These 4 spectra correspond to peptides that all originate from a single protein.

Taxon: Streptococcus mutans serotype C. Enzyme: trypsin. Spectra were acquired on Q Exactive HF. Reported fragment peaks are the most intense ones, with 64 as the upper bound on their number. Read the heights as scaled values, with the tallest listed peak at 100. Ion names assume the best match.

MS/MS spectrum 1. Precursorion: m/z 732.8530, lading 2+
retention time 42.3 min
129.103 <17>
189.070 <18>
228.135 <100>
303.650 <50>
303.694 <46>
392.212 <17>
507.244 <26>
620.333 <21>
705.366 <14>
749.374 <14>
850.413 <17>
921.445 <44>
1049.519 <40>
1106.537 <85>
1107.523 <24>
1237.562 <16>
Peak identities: y4 392.212; y5 507.244; y6 620.333; y7 749.374; y8 850.413; y9 921.445; y11 1049.519; y12 1106.537; y13 1237.562; b3 228.135; y1-H2O 129.103; internal MG 189.070
Putative IDs:
#1 AGVMGGAATEIDASSK (very high, 99%)

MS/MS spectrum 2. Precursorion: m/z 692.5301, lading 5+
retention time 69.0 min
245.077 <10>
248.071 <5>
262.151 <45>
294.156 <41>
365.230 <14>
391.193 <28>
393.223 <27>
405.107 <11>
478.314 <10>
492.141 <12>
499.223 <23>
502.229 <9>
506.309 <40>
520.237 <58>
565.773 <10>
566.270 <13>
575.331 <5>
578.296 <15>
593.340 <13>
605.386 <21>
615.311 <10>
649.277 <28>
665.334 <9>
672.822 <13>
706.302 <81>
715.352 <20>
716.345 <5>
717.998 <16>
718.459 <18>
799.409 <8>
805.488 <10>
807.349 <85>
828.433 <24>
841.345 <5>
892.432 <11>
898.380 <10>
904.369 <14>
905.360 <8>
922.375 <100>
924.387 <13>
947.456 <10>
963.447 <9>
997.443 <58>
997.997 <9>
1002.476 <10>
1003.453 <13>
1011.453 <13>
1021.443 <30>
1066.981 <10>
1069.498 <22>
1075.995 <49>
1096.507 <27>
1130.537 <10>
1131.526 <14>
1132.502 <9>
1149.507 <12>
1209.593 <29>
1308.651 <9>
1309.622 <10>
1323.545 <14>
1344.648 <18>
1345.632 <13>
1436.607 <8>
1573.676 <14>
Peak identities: y2 262.151; y3 391.193; y4 520.237; y5 649.277; y6 706.302; y7 807.349; y8 922.375; y9 1021.443; y10 1149.507; y11 1323.545; y13 1573.676; y18++ 1075.995; b5 506.309; b6 605.386; b7 718.459; b8 805.488; b11 1209.593; b12 1308.651; y4-H2O 502.229; y8-H2O 904.369; y8-NH3 905.360; y18-H2O++ 1066.981; a5 478.314; internal ED 245.077; internal SC[Carbamidomethyl] 248.071; internal VGH 294.156; internal VVGH 393.223; internal C[Carbamidomethyl]ED 405.107; internal SC[Carbamidomethyl]ED 492.141; internal PETHL 578.296; internal PETHLH 715.352
Putative IDs:
#1 LVVGHVLSC[Carbamidomethyl]EDVPETHLHLC[Propionamide]QVDTGEEESR (high, 90%)

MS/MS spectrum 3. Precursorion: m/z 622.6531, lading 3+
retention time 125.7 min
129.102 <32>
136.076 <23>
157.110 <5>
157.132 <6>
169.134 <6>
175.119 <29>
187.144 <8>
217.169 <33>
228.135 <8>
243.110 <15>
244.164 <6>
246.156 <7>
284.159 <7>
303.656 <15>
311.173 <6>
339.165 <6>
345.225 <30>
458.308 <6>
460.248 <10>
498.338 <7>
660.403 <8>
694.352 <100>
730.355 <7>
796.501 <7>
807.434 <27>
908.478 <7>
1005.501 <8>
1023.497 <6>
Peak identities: y1 175.119; y2 246.156; y3 345.225; y4 460.248; y6 694.352; y7 807.434; y8 908.478; y9 1023.497; b2 243.110; b7 730.355; y1-H2O 157.110; y9-H2O 1005.501; b3-NH3 339.165; internal NI 228.135; immonium Y 136.076
Putative IDs:
#1 QNIVSGMLDTIAYN[Deamidated]VAR (very high, 99%)

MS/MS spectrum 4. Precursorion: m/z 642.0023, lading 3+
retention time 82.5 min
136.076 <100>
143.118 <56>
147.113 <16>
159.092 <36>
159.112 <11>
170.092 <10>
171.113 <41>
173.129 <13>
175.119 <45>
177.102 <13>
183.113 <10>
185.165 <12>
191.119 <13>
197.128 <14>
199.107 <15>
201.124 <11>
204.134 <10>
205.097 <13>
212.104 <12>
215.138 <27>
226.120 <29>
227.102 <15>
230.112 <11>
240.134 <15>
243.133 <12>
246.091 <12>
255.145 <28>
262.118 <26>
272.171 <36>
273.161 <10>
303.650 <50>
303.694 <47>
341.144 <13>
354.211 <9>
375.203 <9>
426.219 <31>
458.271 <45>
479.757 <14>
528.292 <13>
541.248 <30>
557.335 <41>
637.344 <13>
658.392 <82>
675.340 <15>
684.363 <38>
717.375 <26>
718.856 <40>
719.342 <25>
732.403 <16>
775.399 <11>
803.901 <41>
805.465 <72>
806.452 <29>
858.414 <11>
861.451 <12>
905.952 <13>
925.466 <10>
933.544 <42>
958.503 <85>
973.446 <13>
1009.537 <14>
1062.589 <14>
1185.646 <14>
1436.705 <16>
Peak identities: y1 175.119; y2 272.171; y4 458.271; y5 557.335; y6 658.392; y7 805.465; y8 933.544; y9 1062.589; y12++ 675.340; y13 1436.705; y13++ 718.856; y14++ 775.399; y15++ 803.901; y17++ 905.952; b2 171.113; b4 375.203; y2-NH3 255.145; y3-NH3 354.211; a2 143.118; internal LS-CO 173.129; internal GF-CO 177.102; internal LS-H2O 183.113; internal VP 197.128; internal LS 201.124; internal GF 205.097; internal GFG 262.118
Putative IDs:
#1 LGFGLSGN[Deamidated]DEKFTVSVPR (high, 95%)

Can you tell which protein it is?
Phenylalanine--tRNA ligase beta subunit (pheT, Q8CWX2).

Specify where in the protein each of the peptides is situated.
LVVGHVLSCEDVPETHLHLCQVDTGEEESR (45-74), AGVMGGAATEIDASSK (320-335), LGFGLSGNDEKFTVSVPR (438-455), QNIVSGMLDTIAYNVAR (552-568).

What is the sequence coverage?
That is 81 of 801 residues, so 10%.